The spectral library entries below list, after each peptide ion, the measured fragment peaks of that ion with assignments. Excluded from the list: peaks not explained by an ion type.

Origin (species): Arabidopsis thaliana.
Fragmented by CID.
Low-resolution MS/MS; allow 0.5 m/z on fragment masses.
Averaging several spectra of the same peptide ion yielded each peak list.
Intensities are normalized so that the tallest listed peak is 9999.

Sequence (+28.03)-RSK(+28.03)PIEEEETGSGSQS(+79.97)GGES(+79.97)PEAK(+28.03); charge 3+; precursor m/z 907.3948
(472.4, 2144) "y4" | (513.4, 775) "b8++" | (656.9, 775) "b11++" |
(728.8, 815) "b13++" | (772.6, 812) "b14++" | (784.4, 1951) "y8-H3PO4" |
(836.4, 9999) "b15++" | (951.4, 856) "y9-H3PO4" | (1076.2, 2816) "b20-H3PO4++" |
(1176.3, 778) "y22-H3PO4++" | (1189.3, 4504) "b22-H3PO4++" | (1224.7, 1905) "b23-H3PO4++" |
(1238.1, 1512) "b22++"
Chance of being right: 0.90